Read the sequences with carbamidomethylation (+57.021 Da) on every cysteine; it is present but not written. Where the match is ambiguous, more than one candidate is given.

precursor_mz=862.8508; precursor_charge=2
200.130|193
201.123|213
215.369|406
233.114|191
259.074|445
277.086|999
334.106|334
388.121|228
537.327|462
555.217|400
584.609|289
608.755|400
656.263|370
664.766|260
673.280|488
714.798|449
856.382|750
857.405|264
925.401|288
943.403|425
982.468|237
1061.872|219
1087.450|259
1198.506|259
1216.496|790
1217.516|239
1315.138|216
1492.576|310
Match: DSSQHTK[Lactyl]SSGEM[Oxidation]EVD
Confidence: 0.75
Neutral mass: 1723.687 Da
Ion assignments: {"y2": 233.114, "int. EM[Oxidation]-H2O": 259.074, "int. EM[Oxidation]": 277.086, "int. GEM[Oxidation]": 334.106, "b5": 555.217, "b11++": 608.755, "b6": 656.263, "b12-H2O++": 673.280, "b7": 856.382, "b8-H2O": 925.401, "b8": 943.403, "b10": 1087.450, "b11-H2O": 1198.506, "b11": 1216.496, "b13": 1492.576}

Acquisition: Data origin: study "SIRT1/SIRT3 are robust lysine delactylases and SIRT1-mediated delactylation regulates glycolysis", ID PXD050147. Organism(s): Homo sapiens. Experimental condition: strain: HepG2; material: cells; health: hepatoblastoma; genotype: SIRT1 knockout; extract: lysine lactylation peptide enrichment (pan anti-Kla). Cleaved with trypsin. Precursors were fragmented using HCD; instrument: Q Exactive HF.